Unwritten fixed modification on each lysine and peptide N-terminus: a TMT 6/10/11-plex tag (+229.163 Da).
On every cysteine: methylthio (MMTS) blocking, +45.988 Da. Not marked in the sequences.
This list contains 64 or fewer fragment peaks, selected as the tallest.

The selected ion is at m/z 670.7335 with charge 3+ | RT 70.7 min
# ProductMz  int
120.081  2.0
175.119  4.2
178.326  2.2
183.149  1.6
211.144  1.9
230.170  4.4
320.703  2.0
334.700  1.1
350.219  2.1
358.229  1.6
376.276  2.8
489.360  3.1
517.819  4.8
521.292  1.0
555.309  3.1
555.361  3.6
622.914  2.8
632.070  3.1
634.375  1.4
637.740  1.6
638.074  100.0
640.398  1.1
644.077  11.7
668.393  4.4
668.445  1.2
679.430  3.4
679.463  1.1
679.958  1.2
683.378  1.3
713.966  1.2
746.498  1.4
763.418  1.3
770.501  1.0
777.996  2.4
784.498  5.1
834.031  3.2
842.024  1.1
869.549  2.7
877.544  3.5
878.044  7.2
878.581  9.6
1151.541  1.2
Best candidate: QQS(ph)LPLRPIIPLVAR (firm)
Mods: phosphorylation on S3
Molecular formula: C86[13C]4H158N24[15N]O24P
Error: +1.6 ppm
Intensity explained: 74%
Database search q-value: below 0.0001
Taxon: Mus musculus
Residues the ladder does not order: Q2-L4, P5-R7, P8-I9, P11-A14
Annotated peaks:
- 638.074: precursor-H3PO4+++
- 878.581: y8
- 784.498: b12-H3PO4++
- 517.819: b7-H3PO4++
- 668.393: b4-H3PO4
- 230.170: tag ion
- 175.119: y1
- 555.361: y5
- 679.430: b10-H3PO4++
- 834.031: b13-H3PO4++
- 555.309: b3-H3PO4
- 622.914: y11++
- 869.549: b14-H3PO4++
- 777.996: y14-H3PO4++
- 211.144: internal LP
- 183.149: internal LP-CO
- 358.229: b1
- 668.445: y6
- 713.966: y13-H3PO4++

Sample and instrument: The sample originates from Mus musculus. The sample: strain: C57BL/6J; material: quadriceps muscle; extract: TiO2 phosphopeptide enrichment (acetyl-lysine flow-through); sex: male; mixed groups: young, aged, aged + Corylin, pooled reference. Proteolytic enzyme: trypsin. The instrument was Orbitrap Fusion Lumos.